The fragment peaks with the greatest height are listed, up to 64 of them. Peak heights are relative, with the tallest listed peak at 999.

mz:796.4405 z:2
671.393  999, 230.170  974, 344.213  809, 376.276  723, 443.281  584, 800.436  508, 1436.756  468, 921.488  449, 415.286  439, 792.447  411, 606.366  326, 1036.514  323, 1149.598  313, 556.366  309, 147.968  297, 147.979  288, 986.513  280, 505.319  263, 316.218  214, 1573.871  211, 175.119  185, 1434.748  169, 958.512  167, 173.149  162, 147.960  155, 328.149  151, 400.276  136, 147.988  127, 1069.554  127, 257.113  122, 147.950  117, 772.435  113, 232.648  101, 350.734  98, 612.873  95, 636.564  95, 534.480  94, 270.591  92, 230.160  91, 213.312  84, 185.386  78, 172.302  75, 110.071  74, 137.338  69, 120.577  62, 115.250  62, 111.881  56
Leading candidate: (tmt)-NVIDEWTEK(tmt) - 0.99
Monoisotopic mass: 1590.8659 Da
Error: +0.3 ppm
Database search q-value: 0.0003
Protein: Nesprin-2 (SYNE2, A0A8C0PFU1)
Position in protein: 1657-1665
Order not shown by the fragments: none
Matched peaks: 376.276 = y1 +K(tmt) | 505.319 = y2 +E | 606.366 = y3 +T | 792.447 = y4 +W | 921.488 = y5 +E | 1036.514 = y6 +D | 1149.598 = y7 +I | 344.213 = b1 +(tmt)-N | 443.281 = b2 +V | 556.366 = b3 +I | 671.393 = b4 +D | 800.436 = b5 +E | 986.513 = b6 +W | 1069.554 = b7-H2O | 316.218 = a1 | 415.286 = a2 | 772.435 = a5 | 230.170 = whole tag

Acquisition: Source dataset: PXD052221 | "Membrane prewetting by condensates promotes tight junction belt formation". In terms of species, the sample is from Canis lupus familiaris. Sample details: strain: MDCK-II. Digestion was done with trypsin. MS used: Orbitrap Fusion Lumos.